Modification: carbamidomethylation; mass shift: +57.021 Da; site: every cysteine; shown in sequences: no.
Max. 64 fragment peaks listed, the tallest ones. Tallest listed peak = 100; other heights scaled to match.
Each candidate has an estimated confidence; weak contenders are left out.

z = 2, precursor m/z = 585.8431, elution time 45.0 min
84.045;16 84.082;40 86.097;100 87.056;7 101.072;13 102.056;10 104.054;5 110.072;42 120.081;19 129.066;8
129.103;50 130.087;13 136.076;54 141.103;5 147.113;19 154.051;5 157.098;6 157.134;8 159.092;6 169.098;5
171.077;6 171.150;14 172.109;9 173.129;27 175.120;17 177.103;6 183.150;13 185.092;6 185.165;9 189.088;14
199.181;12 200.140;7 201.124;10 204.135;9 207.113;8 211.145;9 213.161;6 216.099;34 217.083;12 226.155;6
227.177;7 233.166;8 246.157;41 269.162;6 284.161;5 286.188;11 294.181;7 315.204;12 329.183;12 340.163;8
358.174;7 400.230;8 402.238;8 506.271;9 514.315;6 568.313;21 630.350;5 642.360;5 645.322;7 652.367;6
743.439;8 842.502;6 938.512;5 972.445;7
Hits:
1. TNLVIVESPAK (0.99)
Theoretical neutral mass: 1169.6656 Da; Share of listed intensity explained: 40%; Protein's organism: Kuenenia stuttgartiensis; Measured neutral mass: 1169.672 Da
Explained peaks: 84.045 (E-H2O immonium), 84.082 (K-NH3 immonium), 86.097 (L/I immonium), 87.056 (N immonium), 102.056 (E immonium), 129.103 (y1-H2O), 130.087 (y1-NH3), 147.113 (y1), 200.140 (y2-H2O), 201.124 (y2-NH3), 216.099 (b2), 315.204 (y3), 329.183 (b3), 402.238 (y4), 630.350 (y6), 743.439 (y7), 842.502 (y8)

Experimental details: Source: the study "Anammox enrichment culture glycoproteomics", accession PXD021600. Species listed for the study: Candidatus Kuenenia stuttgartensis and Candidatus Brocadia sapporoensis. Cleaved with trypsin. Recorded with HCD fragmentation (instrument: Q Exactive).